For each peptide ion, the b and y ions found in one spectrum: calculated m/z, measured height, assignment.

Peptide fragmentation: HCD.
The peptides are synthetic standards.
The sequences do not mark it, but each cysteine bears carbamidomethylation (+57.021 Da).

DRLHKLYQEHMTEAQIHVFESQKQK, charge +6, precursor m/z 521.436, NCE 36
522.278  100.0 <b4>
325.690  82.0 <b5++>
660.844  49.5 <b10++>
147.113  48.2 <y1>
382.232  46.8 <b6++>
565.801  32.7 <y9++>
440.898  28.5 <b10+++>
561.275  25.4 <b13+++>
518.261  23.6 <b12+++>
403.266  23.2 <y3>
275.171  21.6 <y2>
497.272  21.4 <y8++>
592.315  20.6 <b9++>
894.468  20.2 <y7>
940.957  19.8 <b15++>
584.954  19.2 <b14+++>
618.357  19.2 <y5>
272.135  18.4 <b2>
721.891  18.2 <y12++>
876.928  18.1 <b14++>
385.219  17.2 <b3>
558.293  16.1 <y14+++>
309.682  15.0 <y5++>
447.738  12.8 <y7++>
711.022  12.7 <b17+++>
650.373  12.4 <b5>
377.537  12.4 <y9+++>
841.409  12.0 <b13++>
261.643  11.5 <b4++>
786.412  10.8 <y13++>
747.400  10.7 <y6>
726.364  9.8 <b11++>
622.343  9.8 <y10++>
484.579  8.7 <b11+++>
787.715  8.4 <y19+++>
527.793  8.2 <b8++>
993.536  7.7 <y8>
997.499  7.2 <b16++>
531.325  7.2 <y4>
686.373  6.5 <y11++>
463.764  6.4 <b7++>
902.457  6.3 <y15++>
733.360  5.9 <y18+++>
776.888  5.4 <b12++>
1130.595  4.6 <y9>
825.409  3.8 <y20+++>
415.231  3.8 <y10+++>
481.597  3.7 <y12+++>

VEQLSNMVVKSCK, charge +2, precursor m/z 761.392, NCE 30
1052.523  100.0 <y9>
357.177  90.4 <b3>
522.270  48.1 <y4>
647.336  45.2 <y11++>
394.175  45.2 <y3>
1165.607  43.8 <y10>
229.118  40.9 <b2>
621.339  38.1 <y5>
965.491  36.1 <y8>
711.858  30.2 <y12++>
720.407  28.3 <y6>
851.448  22.0 <y7>
307.143  18.4 <y2>
1293.665  17.1 <y11>
470.261  13.0 <b4>
802.376  11.4 <b7>
147.113  9.3 <y1>
583.307  8.6 <y10++>
901.445  6.8 <b8>
526.765  4.2 <y9++>
1215.640  4.1 <b11>
1000.513  4.1 <b9>
671.336  4.0 <b6>
483.249  1.9 <y8++>
608.324  1.2 <b11++>

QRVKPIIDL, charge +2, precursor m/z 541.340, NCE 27
475.793  100.0 <b8++>
418.279  68.6 <b7++>
722.467  29.5 <b6>
512.330  28.3 <b4>
361.737  22.8 <b6++>
247.129  18.4 <y2>
570.350  11.1 <y5>
835.551  10.0 <b7>
360.213  9.7 <y3>
384.235  4.1 <b3>
285.167  4.0 <b2>
132.102  3.1 <y1>
950.578  3.0 <b8>
305.195  2.5 <b5++>
609.383  1.3 <b5>
797.513  1.2 <y7>
698.445  0.9 <y6>
473.297  0.4 <y4>
477.311  0.3 <y8++>
256.669  0.3 <b4++>

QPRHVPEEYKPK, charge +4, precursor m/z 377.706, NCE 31
244.166  100.0 <y2>
445.735  52.7 <y7++>
519.279  33.2 <b4>
372.261  28.5 <y3>
793.409  25.1 <y6>
268.166  23.1 <y4++>
147.113  22.7 <y1>
664.366  21.8 <y5>
535.324  15.0 <y4>
618.347  10.0 <b5>
297.492  6.4 <y7+++>
382.220  6.2 <b3>
890.462  5.4 <y7>
454.570  4.9 <b11+++>
260.143  3.8 <b4++>
422.725  3.1 <b7++>
422.219  2.3 <b10+++>
460.586  2.2 <y11+++>
309.677  1.9 <b5++>
632.825  1.3 <b10++>
122.586  0.6 <y2++>

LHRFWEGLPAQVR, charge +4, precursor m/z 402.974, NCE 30
463.735  100.0 <b7++>
402.246  85.6 <y3>
520.277  72.6 <b8++>
926.463  54.2 <b7>
473.283  53.9 <y4>
175.119  38.5 <y1>
274.187  36.2 <y2>
570.336  33.0 <y5>
285.672  25.4 <y5++>
251.150  22.0 <b2>
435.224  9.0 <b6++>
1039.547  7.5 <b8>
370.703  7.2 <b5++>
554.320  5.5 <b4>
869.442  5.1 <b6>
407.251  4.9 <b3>
740.399  4.1 <b5>
568.804  3.8 <b9++>
277.664  3.7 <b4++>